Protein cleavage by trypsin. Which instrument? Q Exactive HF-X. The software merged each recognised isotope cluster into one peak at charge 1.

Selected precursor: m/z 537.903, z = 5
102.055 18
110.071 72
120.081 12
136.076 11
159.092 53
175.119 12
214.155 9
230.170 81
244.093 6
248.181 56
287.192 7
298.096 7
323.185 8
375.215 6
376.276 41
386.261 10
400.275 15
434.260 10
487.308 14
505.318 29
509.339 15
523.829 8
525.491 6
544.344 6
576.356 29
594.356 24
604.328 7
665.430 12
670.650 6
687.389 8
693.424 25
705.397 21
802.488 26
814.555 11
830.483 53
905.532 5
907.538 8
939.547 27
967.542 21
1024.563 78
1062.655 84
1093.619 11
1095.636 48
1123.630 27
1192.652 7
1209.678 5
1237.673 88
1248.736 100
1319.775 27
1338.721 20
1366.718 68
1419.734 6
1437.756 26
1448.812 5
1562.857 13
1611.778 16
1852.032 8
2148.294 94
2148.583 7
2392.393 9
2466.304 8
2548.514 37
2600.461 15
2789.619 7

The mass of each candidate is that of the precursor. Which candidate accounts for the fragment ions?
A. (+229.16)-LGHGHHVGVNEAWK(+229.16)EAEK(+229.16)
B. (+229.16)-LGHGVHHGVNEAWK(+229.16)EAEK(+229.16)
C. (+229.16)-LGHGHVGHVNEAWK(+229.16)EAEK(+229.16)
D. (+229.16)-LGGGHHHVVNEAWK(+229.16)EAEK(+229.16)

It is B, (+229.16)-LGHGVHHGVNEAWK(+229.16)EAEK(+229.16).

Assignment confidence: 0.99
Interpreted peaks:
376.276 y1
505.318 y2
576.356 y3
705.397 y4
1062.655 y5
1248.736 y6
1319.775 y7
1448.812 y8
1562.857 y9
400.275 b2
594.356 b4
693.424 b5
830.483 b6
967.542 b7
323.185 b7³⁺
1024.563 b8
1123.630 b9
375.215 b9³⁺
1237.673 b10
1366.718 b11
1437.756 b12
487.308 y2-H2O
687.389 y4-H2O
1419.734 b12-H2O
509.339 a3
665.430 a5
802.488 a6
939.547 a7
1095.636 a9
1209.678 a10
1338.721 a11
244.093 int(NE)
544.344 int(WK(+229.16))
102.055 imm(E)
110.071 imm(H)
159.092 imm(W)
230.170 whole tag